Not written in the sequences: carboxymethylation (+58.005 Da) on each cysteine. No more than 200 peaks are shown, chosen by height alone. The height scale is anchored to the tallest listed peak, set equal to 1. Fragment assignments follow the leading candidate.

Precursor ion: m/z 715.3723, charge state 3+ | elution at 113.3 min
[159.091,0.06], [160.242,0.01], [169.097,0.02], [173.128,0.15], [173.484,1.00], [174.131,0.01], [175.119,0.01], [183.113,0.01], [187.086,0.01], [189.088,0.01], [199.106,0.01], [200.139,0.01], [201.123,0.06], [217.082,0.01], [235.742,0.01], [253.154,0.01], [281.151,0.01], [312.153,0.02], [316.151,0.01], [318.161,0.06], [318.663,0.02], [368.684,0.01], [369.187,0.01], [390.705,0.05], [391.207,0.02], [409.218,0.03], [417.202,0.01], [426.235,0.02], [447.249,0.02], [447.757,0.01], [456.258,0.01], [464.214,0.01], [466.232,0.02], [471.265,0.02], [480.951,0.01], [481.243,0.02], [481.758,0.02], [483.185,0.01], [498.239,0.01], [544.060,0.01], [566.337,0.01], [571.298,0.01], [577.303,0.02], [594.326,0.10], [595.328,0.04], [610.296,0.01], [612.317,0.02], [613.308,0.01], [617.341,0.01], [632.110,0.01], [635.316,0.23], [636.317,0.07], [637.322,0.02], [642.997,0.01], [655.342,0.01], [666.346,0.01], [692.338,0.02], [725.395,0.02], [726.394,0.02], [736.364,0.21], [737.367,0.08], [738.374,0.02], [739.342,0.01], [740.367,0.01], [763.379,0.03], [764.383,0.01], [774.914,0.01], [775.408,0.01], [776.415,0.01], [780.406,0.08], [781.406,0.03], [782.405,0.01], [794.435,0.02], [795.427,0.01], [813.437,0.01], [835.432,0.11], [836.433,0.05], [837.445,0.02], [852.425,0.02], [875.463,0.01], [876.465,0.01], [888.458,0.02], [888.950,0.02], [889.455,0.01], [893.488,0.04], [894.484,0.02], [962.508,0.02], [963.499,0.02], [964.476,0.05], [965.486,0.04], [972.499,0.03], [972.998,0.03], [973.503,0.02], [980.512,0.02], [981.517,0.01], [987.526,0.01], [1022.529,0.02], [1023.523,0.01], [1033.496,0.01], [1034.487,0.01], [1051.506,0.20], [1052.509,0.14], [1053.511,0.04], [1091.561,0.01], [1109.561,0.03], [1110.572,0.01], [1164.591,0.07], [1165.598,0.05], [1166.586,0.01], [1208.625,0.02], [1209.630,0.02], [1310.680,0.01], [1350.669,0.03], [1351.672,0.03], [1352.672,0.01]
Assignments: 175.119 is y1; 409.218 is y3; 635.316 is y5; 318.161 is y5^2+; 736.364 is y6; 368.684 is y6^2+; 835.432 is y7; 964.476 is y8; 1051.506 is y9; 1164.591 is y10; 1350.669 is y11; 888.458 is y15^2+; 972.499 is y17^2+; 201.123 is b2; 794.435 is b8; 980.512 is b9; 391.207 is y3-18; 1033.496 is y9-18; 1034.487 is y9-17; 183.113 is b2-18; 962.508 is b9-18; 963.499 is b9-17; 173.128 is a2; 169.097 is internal PA; 189.088 is internal SE-28; 199.106 is internal PT; 217.082 is internal SE; 316.151 is internal SEV; 426.235 is internal PTNL; 481.243 is internal PAPTN; 594.326 is internal PAPTNL; 612.317 is internal PTNLW; 725.395 is internal PTNLWI; 159.091 is imm(W); 174.131 is a2 13C; 318.663 is y5^2+ 13C; 595.328 is internal PAPTNL 13C; 636.317 is y5 13C; 637.322 is y5 13C2; 726.394 is internal PTNLWI 13C; 737.367 is y6 13C; 738.374 is y6 13C2; 836.433 is y7 13C; 965.486 is y8 13C; 972.998 is y17^2+ 13C; 973.503 is y17^2+ 13C2; 981.517 is b9 13C; 1052.509 is y9 13C; 1053.511 is y9 13C2; 1165.598 is y10 13C; 1351.672 is y11 13C; 1352.672 is y11 13C2
Top candidate: TVPAPTNLWISEVTPESFR
Estimated probability: 0.99
Mods: none
Formula: C98H150N24O30
Monoisotopic mass: 2143.0950 Da
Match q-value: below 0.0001
Precursor neutral mass: 2143.095 Da
Order not shown by the fragments: T1-V2, P3-A4, P5-L8, P15-E16, S17-F18

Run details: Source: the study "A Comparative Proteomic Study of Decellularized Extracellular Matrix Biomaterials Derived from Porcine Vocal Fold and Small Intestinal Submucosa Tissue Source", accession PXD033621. The sample comes from Sus scrofa. Vocal fold dECM made by NaCl lysis, nuclease and isopropanol washes, then cryomilling. Lysates run as a single stacking gel band, reduced with DTT, alkylated with iodoacetic acid, trypsin digested. Nano-LC C18 3 h gradient, Orbitrap Fusion, HCD top speed. Sample details: material: vocal fold; treatment: decellularized. enzyme=trypsin. Source instrument: Orbitrap Fusion.